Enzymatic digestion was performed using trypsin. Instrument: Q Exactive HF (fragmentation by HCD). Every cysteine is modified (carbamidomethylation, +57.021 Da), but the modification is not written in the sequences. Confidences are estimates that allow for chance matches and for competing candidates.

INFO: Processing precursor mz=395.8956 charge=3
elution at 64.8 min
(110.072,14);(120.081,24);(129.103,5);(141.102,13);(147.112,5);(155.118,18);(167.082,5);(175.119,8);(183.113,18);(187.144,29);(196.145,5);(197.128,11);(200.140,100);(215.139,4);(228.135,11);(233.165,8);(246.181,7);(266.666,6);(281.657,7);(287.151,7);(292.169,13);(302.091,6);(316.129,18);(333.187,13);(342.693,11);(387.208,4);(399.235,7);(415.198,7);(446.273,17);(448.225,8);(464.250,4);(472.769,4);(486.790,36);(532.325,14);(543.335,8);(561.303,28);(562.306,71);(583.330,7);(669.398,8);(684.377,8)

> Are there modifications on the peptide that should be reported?
No, none.

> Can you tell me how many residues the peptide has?
10 residues.

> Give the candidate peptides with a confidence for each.
QLFLTHISAR, near certain, 99%

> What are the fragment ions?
{"imm. H": 110.072, "imm. F": 120.081, "y1": 175.119, "y5 2+": 292.169, "y3": 333.187, "y6 2+": 342.693, "y7 2+": 399.235, "y4": 446.273, "y8 2+": 472.769, "y5": 583.330, "y6": 684.377}

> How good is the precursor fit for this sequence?
Theory gives m/z 395.8961; the error is then -1.4 ppm.